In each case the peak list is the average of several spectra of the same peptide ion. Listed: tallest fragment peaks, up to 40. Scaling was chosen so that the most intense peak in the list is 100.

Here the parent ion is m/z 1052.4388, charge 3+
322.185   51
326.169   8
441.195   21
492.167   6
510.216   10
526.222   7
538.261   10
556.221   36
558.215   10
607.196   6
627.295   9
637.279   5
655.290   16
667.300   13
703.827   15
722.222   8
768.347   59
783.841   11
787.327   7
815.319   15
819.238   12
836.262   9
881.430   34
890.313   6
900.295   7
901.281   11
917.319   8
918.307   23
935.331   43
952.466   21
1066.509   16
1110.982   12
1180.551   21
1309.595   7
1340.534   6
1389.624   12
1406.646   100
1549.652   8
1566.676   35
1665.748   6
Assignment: DDFDNDNVPDIDDVC(+57.02)PENNAITETDFR
How sure: confident
Calculated mass: 3154.2945 Da
Intensity explained: 86%
Protein match: Thrombospondin-2 (Thbs2, Q03350)
Protein positions: 934-960
Residues the ladder does not order: D1-N5, P9-D13, T24-D25, F26-R27
Annotated peaks: 322.185 y2 | 538.261 y4 | 667.300 y5 | 768.347 y6 | 881.430 y7 | 952.466 y8 | 1066.509 y9 | 1180.551 y10 | 1309.595 y11 | 1406.646 y12 | 703.827 y12^2+ | 1566.676 y13 | 783.841 y13^2+ | 1665.748 y14 | 1110.982 y19^2+ | 607.196 b5 | 722.222 b6 | 836.262 b7 | 935.331 b8 | 1549.652 y13-NH3 | 819.238 b7-NH3 | 917.319 b8-H2O | 918.307 b8-NH3 | 326.169 int. PDI | 441.195 int. PDID | 492.167 int. DFDN | 526.222 int. PENNA | 556.221 int. PDIDD | 655.290 int. PDIDDV

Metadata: The specimen is from Mus musculus. Fragment ions were generated by HCD.